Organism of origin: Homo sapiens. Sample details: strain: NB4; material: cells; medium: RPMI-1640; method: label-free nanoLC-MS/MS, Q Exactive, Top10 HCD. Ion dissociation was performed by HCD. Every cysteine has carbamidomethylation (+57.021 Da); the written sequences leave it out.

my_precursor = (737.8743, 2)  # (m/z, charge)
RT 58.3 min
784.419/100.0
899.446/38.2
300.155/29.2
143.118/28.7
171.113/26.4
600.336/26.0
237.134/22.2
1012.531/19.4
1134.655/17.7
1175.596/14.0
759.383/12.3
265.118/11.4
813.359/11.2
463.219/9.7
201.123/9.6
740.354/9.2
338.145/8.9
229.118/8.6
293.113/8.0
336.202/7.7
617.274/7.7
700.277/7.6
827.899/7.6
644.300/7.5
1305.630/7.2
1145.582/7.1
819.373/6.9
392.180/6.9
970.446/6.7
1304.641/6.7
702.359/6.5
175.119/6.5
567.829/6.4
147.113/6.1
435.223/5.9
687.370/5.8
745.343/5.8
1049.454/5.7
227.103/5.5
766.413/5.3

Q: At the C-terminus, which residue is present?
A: Lysine, K.

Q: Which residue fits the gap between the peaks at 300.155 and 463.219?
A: They sit 163.064 apart, and that matches tyrosine (Y) (residue mass 163.063).

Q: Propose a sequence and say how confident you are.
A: AVEYLDPSPEVQK, near certain, 99%

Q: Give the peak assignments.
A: y1 +K = 147.113, y5 = 600.336, y6 +S = 687.370, y7 +P = 784.419, y8 +D = 899.446, y9 +L = 1012.531, y10 +Y = 1175.596, y11 +E = 1304.641, y12^2 +V = 702.359, b2 +AV = 171.113, b3 +E = 300.155, b4 +Y = 463.219, y7-H2O = 766.413, a2 = 143.118, a4 = 435.223, internal VE-CO = 201.123, internal PE = 227.103, internal VE = 229.118, internal EY-CO = 265.118, internal EY = 293.113, internal VEY = 392.180

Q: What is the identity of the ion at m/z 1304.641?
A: Peak m/z 1304.641 -> y11: the last 11 residues (EYLDPSPEVQK), charge 1+.

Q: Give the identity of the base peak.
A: For m/z 784.419, the assignment is y7: the last 7 residues (PSPEVQK), charge 1+.

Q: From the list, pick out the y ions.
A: y1, y5, y6, y7, y8, y9, y10, y11 and y12.